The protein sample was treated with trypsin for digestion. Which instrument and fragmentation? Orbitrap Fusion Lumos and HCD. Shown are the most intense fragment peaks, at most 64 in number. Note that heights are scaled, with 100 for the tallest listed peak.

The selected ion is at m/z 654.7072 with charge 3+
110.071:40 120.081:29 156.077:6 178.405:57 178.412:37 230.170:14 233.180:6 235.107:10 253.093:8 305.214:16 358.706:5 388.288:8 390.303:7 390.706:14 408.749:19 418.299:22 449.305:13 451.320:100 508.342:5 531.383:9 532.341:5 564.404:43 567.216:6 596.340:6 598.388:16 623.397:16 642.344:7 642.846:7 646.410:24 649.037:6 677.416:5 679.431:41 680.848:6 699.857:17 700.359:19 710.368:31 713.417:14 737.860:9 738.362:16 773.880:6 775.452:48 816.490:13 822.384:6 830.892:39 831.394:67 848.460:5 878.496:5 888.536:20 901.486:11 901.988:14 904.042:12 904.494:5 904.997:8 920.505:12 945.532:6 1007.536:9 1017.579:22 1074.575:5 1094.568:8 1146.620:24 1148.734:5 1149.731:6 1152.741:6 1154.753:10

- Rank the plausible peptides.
  [TMTpro]-ILDEIEEHN[Deamidated]IK[TMTpro] (prob. 99%)

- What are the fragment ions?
  451.320 [y(1)] | 564.404 [y(2)] | 679.431 [y(3)] | 816.490 [y(4)] | 408.749 [y(4) 2+] | 945.532 [y(5)] | 1074.575 [y(6)] | 418.299 [b(1)] | 531.383 [b(2)] | 646.410 [b(3)] | 775.452 [b(4)] | 888.536 [b(5)] | 1017.579 [b(6)] | 1146.620 [b(7)] | 642.344 [b(8) 2+] | 699.857 [b(9) 2+] | 390.303 [a(1)] | 649.037 [precursor-NH3 3+] | 253.093 [int(HN[Deamidated])] | 110.071 [H immonium] | 305.214 [whole tag] | 642.846 [b(8) 2+ 13C] | 700.359 [b(9) 2+ 13C]